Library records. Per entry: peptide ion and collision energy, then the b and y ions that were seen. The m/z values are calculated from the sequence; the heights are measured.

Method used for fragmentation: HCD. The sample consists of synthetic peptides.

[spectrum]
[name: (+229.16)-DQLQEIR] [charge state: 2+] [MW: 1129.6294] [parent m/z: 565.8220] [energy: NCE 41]
idx,m/z,intensity,assignment
1,175.119,86,y1
2,288.203,100,y2
3,345.197,45,b1
4,417.246,6,y3
5,473.256,81,b2
6,545.304,8,y4
7,586.340,61,b3
8,658.388,9,y5
9,714.398,57,b4
10,786.447,48,y6
11,843.441,49,b5

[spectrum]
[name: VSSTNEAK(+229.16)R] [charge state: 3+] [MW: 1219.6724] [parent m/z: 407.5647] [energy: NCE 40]
idx,m/z,intensity,assignment
1,175.119,22,y1
2,187.108,8,b2
3,266.692,1,y2²⁺
4,302.211,14,y3²⁺
5,366.732,4,y4²⁺
6,423.753,7,y5²⁺
7,474.277,12,y6²⁺
8,517.793,55,y7²⁺
9,561.309,100,y8²⁺
10,846.500,2,y5

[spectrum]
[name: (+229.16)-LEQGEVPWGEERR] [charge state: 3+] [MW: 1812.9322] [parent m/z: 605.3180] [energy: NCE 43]
idx,m/z,intensity,assignment
1,166.114,37,y2²⁺
2,175.119,92,y1
3,230.635,14,y3²⁺
4,295.156,1,y4²⁺
5,323.667,6,y5²⁺
6,331.220,15,y2
7,343.254,48,b1
8,416.707,13,y6²⁺
9,460.263,8,y3
10,465.233,57,y7²⁺
11,472.297,68,b2
12,514.767,12,y8²⁺
13,589.305,2,y4
14,600.355,34,b3
15,607.799,2,y10²⁺
16,646.327,12,y5
17,657.377,77,b4
18,671.829,3,y11²⁺
19,736.350,2,y12²⁺
20,786.419,100,b5
21,820.418,1,b12²⁺
22,832.406,8,y6
23,885.488,13,b6
24,929.459,12,y7

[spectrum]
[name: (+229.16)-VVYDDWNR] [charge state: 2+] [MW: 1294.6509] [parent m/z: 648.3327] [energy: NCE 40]
idx,m/z,intensity,assignment
1,175.119,100,y1
2,289.162,8,y2
3,329.239,43,b1
4,428.307,24,b2
5,475.241,76,y3
6,590.268,36,y4
7,591.370,9,b3
8,705.295,3,y5
9,706.397,21,b4
10,821.424,43,b5
11,868.358,4,y6
12,967.427,10,y7
13,1007.504,5,b6

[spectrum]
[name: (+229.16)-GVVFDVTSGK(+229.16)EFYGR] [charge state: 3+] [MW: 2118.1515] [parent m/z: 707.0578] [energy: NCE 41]
idx,m/z,intensity,assignment
1,175.119,43,y1
2,232.140,12,y2
3,287.192,46,b1
4,386.260,64,b2
5,395.204,8,y3
6,485.328,57,b3
7,542.272,24,y4
8,586.817,7,y8²⁺
9,632.397,14,b4
10,637.341,7,y9²⁺
11,671.315,6,y5
12,686.875,35,y10²⁺
13,724.929,3,b10²⁺
14,744.388,5,y11²⁺
15,747.424,100,b5
16,789.451,10,b11²⁺
17,817.922,8,y12²⁺
18,846.492,13,b6
19,867.457,9,y13²⁺
20,947.540,5,b7
21,1034.572,3,b8
22,1085.594,5,y7
23,1172.626,8,y8
24,1273.674,10,y9
25,1372.742,6,y10
26,1487.769,6,y11
27,1634.838,5,y12

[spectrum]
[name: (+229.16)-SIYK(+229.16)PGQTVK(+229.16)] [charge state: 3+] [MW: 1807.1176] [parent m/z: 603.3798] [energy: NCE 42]
idx,m/z,intensity,assignment
1,317.202,39,b1
2,376.276,100,y1
3,430.286,28,b2
4,475.344,20,y2
5,475.807,22,b4²⁺
6,552.845,5,b6²⁺
7,576.392,19,y3
8,593.350,27,b3
9,608.395,8,y7²⁺
10,616.874,6,b7²⁺
11,667.398,8,b8²⁺
12,689.927,5,y8²⁺
13,716.932,3,b9²⁺
14,761.472,12,y5
15,858.525,66,y6
16,950.608,4,b4

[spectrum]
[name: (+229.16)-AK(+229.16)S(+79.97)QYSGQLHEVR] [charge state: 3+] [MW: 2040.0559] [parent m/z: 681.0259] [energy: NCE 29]
idx,m/z,intensity,assignment
1,175.119,60,y1
2,274.187,100,y2
3,301.207,13,b1
4,329.736,22,b2²⁺
5,403.230,12,y3
6,413.235,15,b3²⁺
7,477.265,6,b4²⁺
8,540.289,12,y4
9,558.796,20,b5²⁺
10,602.312,6,b6²⁺
11,653.373,7,y5
12,694.852,10,b8²⁺
13,751.394,7,b9²⁺
14,819.924,7,b10²⁺
15,838.453,15,y7
16,884.445,26,b11²⁺
17,925.485,21,y8
18,933.979,14,b12²⁺
19,1088.548,10,y9
20,1203.618,12,b6
21,1216.607,14,y10